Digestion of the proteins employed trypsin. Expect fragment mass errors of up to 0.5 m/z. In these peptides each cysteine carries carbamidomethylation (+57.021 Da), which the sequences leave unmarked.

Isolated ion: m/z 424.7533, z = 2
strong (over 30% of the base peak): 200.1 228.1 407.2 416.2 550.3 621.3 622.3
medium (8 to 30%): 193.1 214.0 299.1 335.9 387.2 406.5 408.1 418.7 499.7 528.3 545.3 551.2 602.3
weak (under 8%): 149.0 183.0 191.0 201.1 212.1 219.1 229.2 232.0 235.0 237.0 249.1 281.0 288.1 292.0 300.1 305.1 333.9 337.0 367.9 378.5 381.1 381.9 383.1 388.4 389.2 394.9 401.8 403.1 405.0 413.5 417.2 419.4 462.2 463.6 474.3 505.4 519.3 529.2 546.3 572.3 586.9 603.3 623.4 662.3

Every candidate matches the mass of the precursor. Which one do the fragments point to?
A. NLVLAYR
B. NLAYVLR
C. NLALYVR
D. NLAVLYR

Answer: B
Count the b and y ions that match: 3 for A, 8 for B, 5 for C and 5 for D.

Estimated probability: 0.95
Marked peaks:
* 288.1 = y2
* 387.2 = y3
* 550.3 = y4
* 621.3 = y5
* 228.1 = b2
* 299.1 = b3
* 462.2 = b4
* 200.1 = a2
* 416.2 = parent-H2O++
* 388.4 = y3 isotope
* 551.2 = y4 isotope
* 622.3 = y5 isotope